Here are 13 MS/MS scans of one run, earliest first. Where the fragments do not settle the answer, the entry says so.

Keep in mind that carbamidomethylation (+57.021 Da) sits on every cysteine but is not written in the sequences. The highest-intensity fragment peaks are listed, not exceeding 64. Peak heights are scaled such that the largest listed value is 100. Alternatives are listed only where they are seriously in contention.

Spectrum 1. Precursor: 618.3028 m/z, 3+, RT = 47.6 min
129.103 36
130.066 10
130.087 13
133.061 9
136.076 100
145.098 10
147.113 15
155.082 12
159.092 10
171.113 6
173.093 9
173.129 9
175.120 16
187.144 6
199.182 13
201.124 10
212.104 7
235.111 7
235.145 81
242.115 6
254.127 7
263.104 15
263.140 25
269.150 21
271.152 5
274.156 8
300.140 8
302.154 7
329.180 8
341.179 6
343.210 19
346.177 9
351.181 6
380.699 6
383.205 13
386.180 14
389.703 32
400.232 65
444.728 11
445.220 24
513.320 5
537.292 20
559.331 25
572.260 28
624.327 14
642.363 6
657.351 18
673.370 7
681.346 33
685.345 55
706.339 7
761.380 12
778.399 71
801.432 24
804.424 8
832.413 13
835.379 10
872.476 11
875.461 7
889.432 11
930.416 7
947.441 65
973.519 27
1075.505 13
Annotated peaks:
343.210  y3 +PGR(+14.02)
400.232  y4 +G
537.292  y5 +H
269.150  y5²⁺
624.327  y6 +S
681.346  y7 +G
341.179  y7²⁺
778.399  y8 +P
389.703  y8²⁺
271.152  b2 +NR
386.180  b3 +D
572.260  b4 +W
685.345  b5 +L
832.413  b6 +F
947.441  b7 +D
1075.505  b8 +Q
383.205  y4-NH3
761.380  y8-NH3
380.699  y8-H2O²⁺
889.432  y9-NH3
444.728  y9-H2O²⁺
445.220  y9-NH3²⁺
254.127  b2-NH3
930.416  b7-NH3
657.351  a5
804.424  a6
155.082  int. PG
212.104  int. GPG
235.111  int. FD-CO
242.115  int. PGS
263.104  int. FD
159.092  immonium W
Top candidate: NRDWLFDQPGSHGPGR(+14.02) (uncertain)
Neutral mass: 1851.887 Da

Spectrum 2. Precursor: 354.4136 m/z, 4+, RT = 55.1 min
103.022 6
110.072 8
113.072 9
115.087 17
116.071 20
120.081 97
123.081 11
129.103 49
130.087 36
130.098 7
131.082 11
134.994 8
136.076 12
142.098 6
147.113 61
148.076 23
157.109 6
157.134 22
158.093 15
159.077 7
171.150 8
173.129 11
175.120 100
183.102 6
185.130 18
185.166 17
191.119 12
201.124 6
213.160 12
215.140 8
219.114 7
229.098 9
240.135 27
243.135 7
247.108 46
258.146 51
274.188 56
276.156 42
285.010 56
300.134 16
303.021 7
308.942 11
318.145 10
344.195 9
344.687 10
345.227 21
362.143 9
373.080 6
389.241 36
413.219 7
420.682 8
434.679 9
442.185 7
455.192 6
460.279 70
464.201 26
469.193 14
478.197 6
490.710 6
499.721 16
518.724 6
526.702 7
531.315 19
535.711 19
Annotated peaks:
175.120  y1 +R
274.188  y2 +V
345.227  y3 +A
159.077  b2 +GT
258.146  b3 +V
157.109  y1-H2O
158.093  y1-NH3
240.135  b3-H2O
131.082  a2
120.081  immonium F
Top candidate: GTVVDFPNSDAVR + a calcium ion in place of two protons (+37.947 Da) (site open) (uncertain)
Neutral mass: 1413.625 Da

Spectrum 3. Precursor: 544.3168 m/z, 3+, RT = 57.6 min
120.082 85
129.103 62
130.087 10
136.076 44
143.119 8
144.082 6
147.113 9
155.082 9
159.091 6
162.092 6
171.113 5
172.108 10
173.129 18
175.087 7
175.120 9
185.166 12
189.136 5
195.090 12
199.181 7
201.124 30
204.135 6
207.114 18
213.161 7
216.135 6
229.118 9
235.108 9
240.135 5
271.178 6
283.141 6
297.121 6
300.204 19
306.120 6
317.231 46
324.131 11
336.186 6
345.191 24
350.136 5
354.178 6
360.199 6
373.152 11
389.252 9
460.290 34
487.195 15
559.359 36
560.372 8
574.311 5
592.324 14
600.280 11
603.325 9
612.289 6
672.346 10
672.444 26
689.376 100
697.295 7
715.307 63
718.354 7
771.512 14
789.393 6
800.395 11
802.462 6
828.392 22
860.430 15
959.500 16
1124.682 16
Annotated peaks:
189.136  y1 +R(+14.02)
389.252  y3 +TV
460.290  y4 +A
559.359  y5 +V
672.444  y6 +L
771.512  y7 +V
1124.682  y11
235.108  b2 +FS
718.354  b7
789.393  b8 +A
860.430  b9 +A
959.500  b10 +V
172.108  y1-NH3
271.178  y2-NH3
207.114  a2
283.141  int. PNA
354.178  int. PNAA
120.082  immonium F
Top candidate: FSGSKPNAAVLVATVR(+14.02) (probable)
Mass error: +5.1 ppm
Intensity explained: 31%
Bonds covered: 10 of 15
Neutral mass: 1629.929 Da

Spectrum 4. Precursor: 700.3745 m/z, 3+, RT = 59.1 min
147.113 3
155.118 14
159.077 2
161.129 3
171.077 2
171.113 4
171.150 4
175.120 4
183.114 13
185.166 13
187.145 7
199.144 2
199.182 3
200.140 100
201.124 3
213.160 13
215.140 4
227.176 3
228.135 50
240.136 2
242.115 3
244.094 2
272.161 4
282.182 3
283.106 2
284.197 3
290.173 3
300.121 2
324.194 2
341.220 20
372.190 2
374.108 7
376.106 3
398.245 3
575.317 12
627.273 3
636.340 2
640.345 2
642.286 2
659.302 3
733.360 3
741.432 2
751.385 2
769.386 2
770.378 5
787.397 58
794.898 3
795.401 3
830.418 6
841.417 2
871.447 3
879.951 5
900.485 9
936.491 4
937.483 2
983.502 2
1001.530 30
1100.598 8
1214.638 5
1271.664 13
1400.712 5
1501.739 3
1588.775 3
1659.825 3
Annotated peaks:
147.113  y1 +K
290.173  y2 +E(+14.02)
575.317  y4 +RE
787.397  y6 +PD
900.485  y7 +I
1001.530  y8 +T
1100.598  y9 +V
1214.638  y10 +N
1271.664  y11 +G
636.340  y11²⁺
1400.712  y12 +E
751.385  y13²⁺ +T
1588.775  y14 +S
794.898  y14²⁺
1659.825  y15 +A
830.418  y15²⁺
879.951  y16²⁺ +V
936.491  y17²⁺ +I
228.135  b2 +NI
341.220  b3 +I
272.161  y2-H2O
769.386  y6-H2O
770.378  y6-NH3
324.194  b3-NH3
200.140  a2
159.077  int. AS
171.113  int. VA
183.114  int. VT-H2O
185.166  int. IV-CO
187.145  int. TI-CO
199.182  int. II-CO
201.124  int. VT
213.160  int. IV
215.140  int. TI
227.176  int. II
284.197  int. IVA
372.190  int. GNVT
795.401  y14²⁺ isotope
Top candidate: NIIVASTEGNVTIPDREE(+14.02)K (favoured)
Neutral mass: 2098.102 Da

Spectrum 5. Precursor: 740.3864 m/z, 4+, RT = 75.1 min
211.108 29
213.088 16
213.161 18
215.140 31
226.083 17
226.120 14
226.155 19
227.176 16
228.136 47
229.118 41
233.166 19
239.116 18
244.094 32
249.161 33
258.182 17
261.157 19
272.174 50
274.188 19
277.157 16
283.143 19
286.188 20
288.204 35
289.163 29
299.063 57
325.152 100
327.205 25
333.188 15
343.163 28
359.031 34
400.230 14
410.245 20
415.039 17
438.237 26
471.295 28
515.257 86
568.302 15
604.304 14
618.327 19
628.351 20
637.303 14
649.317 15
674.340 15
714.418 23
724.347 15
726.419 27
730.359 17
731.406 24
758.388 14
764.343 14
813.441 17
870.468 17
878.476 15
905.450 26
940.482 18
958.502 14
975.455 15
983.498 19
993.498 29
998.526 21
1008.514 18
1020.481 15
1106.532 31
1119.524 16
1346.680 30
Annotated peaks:
289.163  y2 +NR
515.257  y4 +PE
870.468  y7 +ELL
998.526  y8 +Q
568.302  y9²⁺ +H
1346.680  y11 +PN
229.118  b2 +EV
343.163  b3 +N
211.108  b2-H2O
325.152  b3-H2O
438.237  b4-H2O
327.205  int. VNL
Top candidate: EVNLVVVTHSAGFQEPNHQELLPENR isolated at M+2 (probable)
Intensity explained: 29%
Bonds covered: 8 of 25
Neutral mass: 2957.516 Da (M+2 peak)

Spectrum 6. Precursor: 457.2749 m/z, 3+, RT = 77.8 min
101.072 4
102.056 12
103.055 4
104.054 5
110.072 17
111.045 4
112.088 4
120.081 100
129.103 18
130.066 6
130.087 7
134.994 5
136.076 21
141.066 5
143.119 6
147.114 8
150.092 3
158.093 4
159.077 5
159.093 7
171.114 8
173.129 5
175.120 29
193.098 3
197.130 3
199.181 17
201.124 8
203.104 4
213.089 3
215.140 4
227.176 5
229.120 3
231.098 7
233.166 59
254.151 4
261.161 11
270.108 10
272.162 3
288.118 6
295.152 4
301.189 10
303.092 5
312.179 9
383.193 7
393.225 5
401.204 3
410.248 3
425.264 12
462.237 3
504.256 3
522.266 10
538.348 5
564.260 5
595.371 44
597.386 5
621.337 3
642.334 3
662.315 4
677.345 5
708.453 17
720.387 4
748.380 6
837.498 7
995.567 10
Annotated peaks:
175.120  y1 +R
312.179  y2 +H
425.264  y3 +L
538.348  y4 +L
595.371  y5 +G
708.453  y6 +I
837.498  y7 +E
995.567  y9 +GT
261.161  b2 +FI
158.093  y1-NH3
295.152  y2-NH3
410.248  y7-H2O²⁺
233.166  a2
141.066  int. GT-H2O
143.119  int. IG-CO
159.077  int. GT
171.114  int. IG
199.181  int. II-CO
203.104  int. TE-CO
213.089  int. TE-H2O
227.176  int. II
231.098  int. TE
254.151  int. IGT-H2O
270.108  int. GTE-H2O
272.162  int. IGT
288.118  int. GTE
401.204  int. IGTE
102.056  immonium E
110.072  immonium H
112.088  immonium R-NH3
120.081  immonium F
Top candidate: FIIGTEIGLLHR isolated at M+1 (secure)
Intensity explained: 69%
Bonds covered: 9 of 11
Neutral mass: 1368.803 Da (M+1 peak)

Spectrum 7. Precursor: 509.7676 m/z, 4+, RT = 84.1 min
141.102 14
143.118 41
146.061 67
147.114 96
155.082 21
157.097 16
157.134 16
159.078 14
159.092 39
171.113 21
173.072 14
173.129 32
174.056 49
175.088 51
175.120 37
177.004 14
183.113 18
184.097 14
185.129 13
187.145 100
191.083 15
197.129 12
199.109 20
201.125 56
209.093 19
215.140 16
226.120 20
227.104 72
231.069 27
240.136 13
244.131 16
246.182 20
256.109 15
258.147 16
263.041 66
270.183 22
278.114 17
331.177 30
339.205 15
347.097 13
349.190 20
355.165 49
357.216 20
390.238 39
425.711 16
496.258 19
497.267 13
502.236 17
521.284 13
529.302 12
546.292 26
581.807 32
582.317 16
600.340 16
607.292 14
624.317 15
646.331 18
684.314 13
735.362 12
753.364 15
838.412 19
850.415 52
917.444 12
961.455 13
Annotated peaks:
147.114  y1 +K
246.182  y2 +V
390.238  y4 +GS
521.284  y5 +M
546.292  y9²⁺
581.807  y10²⁺ +A
646.331  y11²⁺ +E
215.140  b2 +TL
529.302  b5 +KDA
961.455  y8-NH3
197.129  b2-H2O
187.145  a2
226.120  int. GSV-H2O
244.131  int. GSV
357.216  int. LKD
159.092  immonium W
Top candidate: TLKDATNEALRDWMGSVK isolated at M+1 (secure)
Intensity explained: 29%
Bonds covered: 9 of 17
Neutral mass: 2035.041 Da (M+1 peak)

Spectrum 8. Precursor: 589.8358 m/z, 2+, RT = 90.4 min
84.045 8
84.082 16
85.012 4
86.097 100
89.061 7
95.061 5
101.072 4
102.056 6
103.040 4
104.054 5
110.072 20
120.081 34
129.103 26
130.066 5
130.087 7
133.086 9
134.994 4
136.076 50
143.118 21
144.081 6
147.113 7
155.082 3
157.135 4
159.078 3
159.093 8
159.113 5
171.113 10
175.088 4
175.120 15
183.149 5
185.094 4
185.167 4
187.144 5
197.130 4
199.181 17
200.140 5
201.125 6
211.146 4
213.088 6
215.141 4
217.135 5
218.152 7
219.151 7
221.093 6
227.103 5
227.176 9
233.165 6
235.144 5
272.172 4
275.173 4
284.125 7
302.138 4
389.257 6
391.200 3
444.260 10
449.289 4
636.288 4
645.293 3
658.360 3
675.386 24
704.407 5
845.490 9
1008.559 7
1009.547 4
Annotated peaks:
175.120  y1 +R
675.386  y5
845.490  y7 +GL
1008.559  y8 +Y
171.113  b2 +AV
391.200  b4 +YG
658.360  y5-NH3
143.118  a2
183.149  int. LP-CO
211.146  int. LP
221.093  int. YG
86.097  immonium L/I
120.081  immonium F
136.076  immonium Y
Top candidate: AVYGLPE(+14.02)LFR (uncertain)
Neutral mass: 1177.657 Da

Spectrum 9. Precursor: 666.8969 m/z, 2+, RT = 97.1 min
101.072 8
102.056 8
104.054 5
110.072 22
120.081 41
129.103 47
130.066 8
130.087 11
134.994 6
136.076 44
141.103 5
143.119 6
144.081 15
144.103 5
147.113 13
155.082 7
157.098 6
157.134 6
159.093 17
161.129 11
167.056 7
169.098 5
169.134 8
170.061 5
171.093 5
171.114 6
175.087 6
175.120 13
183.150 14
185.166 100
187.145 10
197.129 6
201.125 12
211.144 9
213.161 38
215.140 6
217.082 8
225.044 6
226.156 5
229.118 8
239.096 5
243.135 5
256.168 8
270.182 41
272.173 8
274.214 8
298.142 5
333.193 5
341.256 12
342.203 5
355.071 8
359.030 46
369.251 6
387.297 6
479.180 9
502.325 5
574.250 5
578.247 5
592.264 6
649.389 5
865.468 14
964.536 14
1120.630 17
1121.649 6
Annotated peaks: -
Top candidate: unassigned
Neutral mass: 1331.779 Da

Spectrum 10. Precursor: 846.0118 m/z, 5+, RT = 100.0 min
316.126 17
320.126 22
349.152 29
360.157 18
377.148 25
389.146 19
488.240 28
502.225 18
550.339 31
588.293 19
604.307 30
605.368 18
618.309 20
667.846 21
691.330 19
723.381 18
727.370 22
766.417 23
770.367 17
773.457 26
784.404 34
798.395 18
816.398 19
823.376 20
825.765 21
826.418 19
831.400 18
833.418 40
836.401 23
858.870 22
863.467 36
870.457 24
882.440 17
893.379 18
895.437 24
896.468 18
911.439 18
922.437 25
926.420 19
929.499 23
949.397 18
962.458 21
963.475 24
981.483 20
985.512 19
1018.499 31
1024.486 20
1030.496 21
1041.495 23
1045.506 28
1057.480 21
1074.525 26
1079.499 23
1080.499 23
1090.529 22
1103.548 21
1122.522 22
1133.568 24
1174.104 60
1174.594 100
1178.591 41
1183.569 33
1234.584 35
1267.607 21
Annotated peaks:
550.339  y4
766.417  y6 +TD
863.467  y7 +P
1178.591  y11
727.370  y13²⁺ +FK
870.457  y16²⁺ +TGK
1174.104  y21²⁺
825.765  y22³⁺ +K
1103.548  y10-H2O
985.512  y18-H2O²⁺
Top candidate: GDGPSASEQEDDFGFPIKPFDFTTGKFKGGNSPTDVYLR isolated at M+2 (uncertain)
Neutral mass: 4225.023 Da (M+2 peak)

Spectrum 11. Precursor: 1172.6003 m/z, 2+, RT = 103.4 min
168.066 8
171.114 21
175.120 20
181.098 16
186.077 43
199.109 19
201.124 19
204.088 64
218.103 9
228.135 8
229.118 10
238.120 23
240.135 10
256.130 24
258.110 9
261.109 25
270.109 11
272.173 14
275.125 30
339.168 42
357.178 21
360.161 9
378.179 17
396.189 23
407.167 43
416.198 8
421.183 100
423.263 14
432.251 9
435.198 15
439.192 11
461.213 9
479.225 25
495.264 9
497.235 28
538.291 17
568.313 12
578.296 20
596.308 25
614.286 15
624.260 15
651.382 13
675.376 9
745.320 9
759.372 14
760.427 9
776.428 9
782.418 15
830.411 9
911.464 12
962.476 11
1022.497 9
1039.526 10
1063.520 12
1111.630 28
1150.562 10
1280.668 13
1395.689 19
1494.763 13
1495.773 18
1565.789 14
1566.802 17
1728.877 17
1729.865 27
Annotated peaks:
423.263  y3 +YIK
538.291  y4 +D
651.382  y5 +L
782.418  y6 +M
911.464  y7 +E
1039.526  y8 +Q
1280.668  y10 +IQ
1395.689  y11 +D
1494.763  y12 +V
1565.789  y13 +A
1728.877  y14 +Y
256.130  b3 +TGP
357.178  b4 +T
1022.497  y8-NH3
1150.562  y9-NH3
238.120  b3-H2O
339.168  b4-H2O
396.189  b5-H2O
497.235  b6-H2O
596.308  b7-H2O
759.372  b8-H2O
830.411  b9-H2O
228.135  a3
360.161  int. MLD
1495.773  y12 isotope
1566.802  y13 isotope
Top candidate: TGPTGTVYAVDIQQEMLDYIK isolated at M+2 (probable)
Intensity explained: 37%
Bonds covered: 13 of 20
Neutral mass: 2343.186 Da (M+2 peak)

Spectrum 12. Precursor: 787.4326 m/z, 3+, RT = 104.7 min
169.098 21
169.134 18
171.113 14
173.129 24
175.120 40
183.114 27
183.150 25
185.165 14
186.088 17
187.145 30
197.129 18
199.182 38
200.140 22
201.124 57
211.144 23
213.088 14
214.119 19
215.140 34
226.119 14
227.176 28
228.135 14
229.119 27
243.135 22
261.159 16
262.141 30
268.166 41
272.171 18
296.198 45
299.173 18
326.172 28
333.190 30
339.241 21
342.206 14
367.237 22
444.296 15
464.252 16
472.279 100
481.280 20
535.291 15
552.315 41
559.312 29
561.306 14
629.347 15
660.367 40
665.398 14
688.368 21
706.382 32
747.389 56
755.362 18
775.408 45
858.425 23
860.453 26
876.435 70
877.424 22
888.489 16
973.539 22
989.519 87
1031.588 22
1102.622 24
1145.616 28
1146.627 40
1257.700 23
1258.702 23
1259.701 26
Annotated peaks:
262.141  y2 +DK
472.279  y4 +PI
559.312  y5 +S
660.367  y6 +T
747.389  y7 +S
876.435  y8 +E
989.519  y9 +L
200.140  b2 +AK
706.382  b6
860.453  b8 +PG
973.539  b9 +L
1257.700  b12 +VNA
629.347  b12²⁺
858.425  y8-H2O
183.114  b2-NH3
688.368  b6-H2O
268.166  int. IPG
299.173  int. NAI
326.172  int. PID
367.237  int. PGLV
481.280  int. PGLVN
552.315  int. PGLVNA
1258.702  b12 isotope
1259.701  b12 2nd isotope
Top candidate: AKEYTIPGLVNAILESTSPIDK isolated at M+1 (secure)
Intensity explained: 47%
Bonds covered: 12 of 21
Neutral mass: 2359.276 Da (M+1 peak)

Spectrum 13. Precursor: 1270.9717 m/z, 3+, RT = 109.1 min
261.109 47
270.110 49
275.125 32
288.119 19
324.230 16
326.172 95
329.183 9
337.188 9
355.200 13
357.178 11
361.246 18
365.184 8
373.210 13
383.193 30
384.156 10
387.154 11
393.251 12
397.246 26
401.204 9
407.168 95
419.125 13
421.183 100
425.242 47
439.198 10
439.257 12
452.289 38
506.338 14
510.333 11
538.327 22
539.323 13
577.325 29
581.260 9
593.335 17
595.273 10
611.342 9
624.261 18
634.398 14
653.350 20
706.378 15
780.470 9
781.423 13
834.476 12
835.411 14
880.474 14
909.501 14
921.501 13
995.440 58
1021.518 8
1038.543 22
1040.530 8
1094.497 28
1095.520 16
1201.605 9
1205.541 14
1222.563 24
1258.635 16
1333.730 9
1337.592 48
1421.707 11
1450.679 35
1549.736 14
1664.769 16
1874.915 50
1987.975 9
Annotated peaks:
361.246  y3 +ITK
577.325  y5 +SE
835.411  y7 +EE
995.440  y8 +C
1094.497  y9 +V
1222.563  y10 +Q
1337.592  y11 +D
1450.679  y12 +L
1549.736  y13 +V
1664.769  y14 +D
1874.915  y16 +PL
1987.975  y17 +L
288.119  b3 +EAS
401.204  b4 +I
611.342  b6 +PI
1205.541  y10-NH3
270.110  b3-H2O
383.193  b4-H2O
593.335  b6-H2O
834.476  b8-H2O
921.501  b9-H2O
1421.707  b13-NH3
373.210  a4
324.230  int. IPI
326.172  int. PLD
329.183  int. LQS
357.178  int. LDQ
384.156  int. YGY
387.154  int. QEE
419.125  int. CEE
425.242  int. PLDV
439.257  int. LPLD
452.289  int. PILQ
538.327  int. PLDVL
539.323  int. PILQS
653.350  int. PLDVLD
Top candidate: EASIPILQSIQEEYGYLPLDVLDQVCEESEITK isolated at M+2 (probable)
Intensity explained: 60%
Bonds covered: 15 of 32
Neutral mass: 3809.893 Da (M+2 peak)

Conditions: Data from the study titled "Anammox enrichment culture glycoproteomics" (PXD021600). The study covers Candidatus Kuenenia stuttgartensis and Candidatus Brocadia sapporoensis. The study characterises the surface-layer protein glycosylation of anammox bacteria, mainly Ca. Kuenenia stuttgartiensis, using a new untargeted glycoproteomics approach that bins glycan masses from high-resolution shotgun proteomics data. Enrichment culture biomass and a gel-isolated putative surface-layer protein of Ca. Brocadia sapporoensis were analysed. The sample: material: enrichment culture biomass. Digestion was done with trypsin. The fragmentation method was HCD, and the measurements were made on Q Exactive.